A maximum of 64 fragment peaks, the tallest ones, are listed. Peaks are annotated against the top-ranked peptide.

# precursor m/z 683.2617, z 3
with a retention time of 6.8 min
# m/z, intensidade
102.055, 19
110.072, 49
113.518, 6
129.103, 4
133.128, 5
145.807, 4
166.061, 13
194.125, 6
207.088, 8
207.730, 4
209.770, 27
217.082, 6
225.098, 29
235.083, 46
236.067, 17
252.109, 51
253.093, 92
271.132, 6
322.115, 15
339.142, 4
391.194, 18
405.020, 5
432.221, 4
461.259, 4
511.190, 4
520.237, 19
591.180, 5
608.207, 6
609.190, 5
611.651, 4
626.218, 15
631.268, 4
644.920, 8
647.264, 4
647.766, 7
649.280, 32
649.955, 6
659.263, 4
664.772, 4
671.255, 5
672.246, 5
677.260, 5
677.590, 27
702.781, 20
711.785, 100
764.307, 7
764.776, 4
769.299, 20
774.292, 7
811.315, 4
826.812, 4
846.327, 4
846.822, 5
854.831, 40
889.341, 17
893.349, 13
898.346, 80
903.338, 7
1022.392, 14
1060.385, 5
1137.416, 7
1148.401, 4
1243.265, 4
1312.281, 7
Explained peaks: 391.19 [y3 +RES], 520.24 [y4 +E], 649.28 [y5 +E], 764.31 [y6 +D], 893.35 [y7 +E], 1022.39 [y8 +E], 1137.42 [y9 +D], 647.26 [y10^2+ +R], 711.79 [y11^2+ +E], 769.30 [y12^2+ +D], 854.83 [y14^2+ +GN], 898.35 [y15^2+ +S], 644.92 [y16^3+ +H], 253.09 [b2 +N[Deamidated]H], 511.19 [b5 +SGN], 626.22 [b6 +D], 764.78 [b13^2+], 217.08 [y2-H2O], 252.11 [y4-NH3^2+], 631.27 [y5-H2O], 702.78 [y11-H2O^2+], 889.34 [y15-H2O^2+], 235.08 [b2-H2O], 236.07 [b2-NH3], 322.12 [b3-H2O], 608.21 [b6-H2O], 609.19 [b6-NH3], 225.10 [a2], 677.26 [p-H2O^3+], 677.59 [p-NH3^3+], 102.06 [imm E], 110.07 [imm H]
Proposed sequence: N[Deamidated]HSGNDERDEEDEERES
How sure: 99%
Elemental formula: C76H114N26O41 | Calculated mass: 2046.7635 Da | Error: -0.1 ppm | Matched intensity: 81% | Observed mass: 2046.763 Da

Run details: Organism(s): Homo sapiens. Sample conditions: material: T lymphocyte nuclei; silac mix: resting vs IL-2 stimulated 5 min. The fragmentation method was HCD.